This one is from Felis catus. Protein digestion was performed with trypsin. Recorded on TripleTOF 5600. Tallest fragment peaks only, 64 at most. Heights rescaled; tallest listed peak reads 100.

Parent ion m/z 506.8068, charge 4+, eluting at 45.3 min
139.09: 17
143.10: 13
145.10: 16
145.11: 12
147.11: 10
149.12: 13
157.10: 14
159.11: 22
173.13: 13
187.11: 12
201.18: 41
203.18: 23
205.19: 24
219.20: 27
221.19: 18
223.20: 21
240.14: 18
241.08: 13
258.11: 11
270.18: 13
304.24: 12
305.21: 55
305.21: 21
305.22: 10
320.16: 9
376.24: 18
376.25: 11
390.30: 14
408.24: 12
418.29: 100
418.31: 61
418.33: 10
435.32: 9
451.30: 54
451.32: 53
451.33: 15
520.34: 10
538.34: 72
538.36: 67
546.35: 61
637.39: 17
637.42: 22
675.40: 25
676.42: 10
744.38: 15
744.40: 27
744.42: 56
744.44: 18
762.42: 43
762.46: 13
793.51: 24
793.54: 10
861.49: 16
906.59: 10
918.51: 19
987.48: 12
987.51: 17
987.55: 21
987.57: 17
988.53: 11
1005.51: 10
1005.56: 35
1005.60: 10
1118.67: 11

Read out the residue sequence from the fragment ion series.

The neutral mass of the precursor (m/z 506.8068, 4+) is 2023.198 Da.

The y ladder begins at 19.018 (water plus a proton) and is read from the C-terminus:
y1 451.32: +432.30 = K(+304.21)
y3 637.42: +186.10 = possibly S + V (order not shown)
y ion 793.51: +156.09 = possibly R, or G + V (order not shown)
y ion 906.59: +113.08 = L/I
Subtract the last y ion from the whole peptide (MH+): 1117.62 = a gap (residues unknown)

b ladder, read from the N-terminal end, beginning with a proton (1.007):
b1 418.29: +417.28 = L/I with the terminal +304.21
b2 546.35: +128.06 = Q
b3 675.40: +129.05 = E
b4 762.42: +87.02 = S
b5 861.49: +99.07 = V
b6 918.51: +57.02 = G
b7 1005.56: +87.05 = S

Between the cleavages of b 1005.56 and y 906.59, by the precursor mass: 113.06 = L/I

These steps get as far as (itraq8)-LQESVGSLL[156.09][186.10]K(itraq8), leaving the gaps open. Read L as L or I.

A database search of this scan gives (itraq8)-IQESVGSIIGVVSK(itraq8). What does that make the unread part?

GV accounts for the 156.09 gap (calc. 156.090).
VS accounts for the 186.10 gap (calc. 186.100).
Its calculated mass is 2023.214 Da, and the precursor gives 2023.198.

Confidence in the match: high, 99%
Explained peaks: y1 451.32, y3 637.42, y5 793.51, y6 906.59, b1 418.29, b2 546.35, b3 675.40, b4 762.42, b5 861.49, b6 918.51, b7 1005.56, y2-H2O 520.34, b4-H2O 744.42, b7-H2O 987.55, b7-NH3 988.53, a1 390.30